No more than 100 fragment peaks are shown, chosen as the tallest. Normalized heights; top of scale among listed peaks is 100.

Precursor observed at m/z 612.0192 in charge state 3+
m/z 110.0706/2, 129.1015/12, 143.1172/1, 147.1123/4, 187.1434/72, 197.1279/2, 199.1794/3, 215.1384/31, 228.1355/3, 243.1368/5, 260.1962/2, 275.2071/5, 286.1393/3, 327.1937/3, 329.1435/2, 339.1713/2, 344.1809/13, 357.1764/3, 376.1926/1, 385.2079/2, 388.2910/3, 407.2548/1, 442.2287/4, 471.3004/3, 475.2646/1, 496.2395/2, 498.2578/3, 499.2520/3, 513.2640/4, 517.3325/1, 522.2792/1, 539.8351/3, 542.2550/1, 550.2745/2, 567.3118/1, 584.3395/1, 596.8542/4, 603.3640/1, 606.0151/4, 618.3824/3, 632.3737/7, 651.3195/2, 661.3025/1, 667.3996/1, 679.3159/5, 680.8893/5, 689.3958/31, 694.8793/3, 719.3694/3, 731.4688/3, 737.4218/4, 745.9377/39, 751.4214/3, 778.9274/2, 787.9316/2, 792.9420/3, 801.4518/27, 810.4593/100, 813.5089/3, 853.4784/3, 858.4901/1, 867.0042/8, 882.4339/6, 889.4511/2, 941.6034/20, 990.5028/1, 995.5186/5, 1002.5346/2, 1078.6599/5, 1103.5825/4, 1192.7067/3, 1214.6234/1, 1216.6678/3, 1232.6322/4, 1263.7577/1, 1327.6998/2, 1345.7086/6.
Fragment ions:
y1	147.1123
y2	275.2071
y3	388.2910
y4	517.3325
y5	618.3824
y6	731.4688
y8	941.6034
y8++	471.3004
y9	1078.6599
y9++	539.8351
y10	1192.7067
y10++	596.8542
y11++	632.3737
y12++	689.3958
y13++	745.9377
y14++	810.4593
y15++	867.0042
b2	215.1384
b3	344.1809
b9	990.5028
b10	1103.5825
b11	1216.6678
y1-H2O	129.1015
y12-NH3++	680.8893
y13-NH3++	737.4218
y14-H2O++	801.4518
y15-NH3++	858.4901
b2-H2O	197.1279
a2	187.1434
prec-H2O+++	606.0151
internal IN	228.1355
internal EIN	357.1764
internal PILTEL	667.3996
H immonium	110.0706
Candidates: {"TLEINANHPILTELKK": "near certain, 99%"}
Elemental formula: C82H140N22O25
Precursor error: -0.1 ppm
Backbone bonds with an ion: 15 of 15
Residues whose order the peaks leave open: none

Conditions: The biological source of the sample is Paramecium triaurelia. Sample conditions: strain: 51; material: whole cells; time: about 1.5 h before onset of autogamy; extract: anti-FLAG immunoprecipitation. Digestion enzyme: trypsin. Note that the instrument was LTQ Orbitrap Elite.